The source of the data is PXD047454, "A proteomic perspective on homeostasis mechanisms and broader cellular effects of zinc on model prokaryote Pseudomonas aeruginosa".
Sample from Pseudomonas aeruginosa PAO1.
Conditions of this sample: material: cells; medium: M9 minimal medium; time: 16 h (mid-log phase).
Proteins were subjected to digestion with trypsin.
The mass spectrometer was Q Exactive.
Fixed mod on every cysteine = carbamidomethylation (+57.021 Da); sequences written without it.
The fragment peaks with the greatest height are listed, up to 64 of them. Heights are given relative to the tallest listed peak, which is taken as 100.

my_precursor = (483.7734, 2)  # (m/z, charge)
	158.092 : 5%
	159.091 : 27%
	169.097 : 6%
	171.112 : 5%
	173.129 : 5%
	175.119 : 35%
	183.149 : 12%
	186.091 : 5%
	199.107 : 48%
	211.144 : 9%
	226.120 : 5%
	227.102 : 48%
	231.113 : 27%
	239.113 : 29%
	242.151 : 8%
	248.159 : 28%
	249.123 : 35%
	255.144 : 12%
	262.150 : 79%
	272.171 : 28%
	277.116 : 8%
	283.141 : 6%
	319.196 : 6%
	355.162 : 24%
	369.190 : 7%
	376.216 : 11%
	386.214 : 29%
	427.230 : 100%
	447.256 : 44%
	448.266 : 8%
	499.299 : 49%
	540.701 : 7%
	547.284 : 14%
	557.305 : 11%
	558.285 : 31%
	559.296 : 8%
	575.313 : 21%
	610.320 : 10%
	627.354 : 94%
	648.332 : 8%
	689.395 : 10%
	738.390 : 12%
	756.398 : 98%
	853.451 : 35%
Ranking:
  LPEQINPR	0.99
Modified residues: none; Mass error: +2.9 ppm; Organism: Pseudomonas aeruginosa; Observed mass: 965.532 Da; Stretches of unproven order: none
Ions assigned: 427.230 -> y7++; 756.398 -> y6; 627.354 -> y5; 499.299 -> y4; 227.102 -> internal PE; 199.107 -> internal PE-CO; 853.451 -> y7; 175.119 -> y1; 386.214 -> y3; 272.171 -> y2; 355.162 -> internal PEQ; 255.144 -> y2-NH3; 183.149 -> a2; 738.390 -> y6-H2O; 211.144 -> b2; 242.151 -> internal QI; 369.190 -> y3-NH3; 158.092 -> y1-NH3
Probable second peptide in the scan: EFLQAGATK (2+), giving 248.159 -> y2; 277.116 -> b2; 319.196 -> y3; 376.216 -> y4; 447.256 -> y5; 575.313 -> y6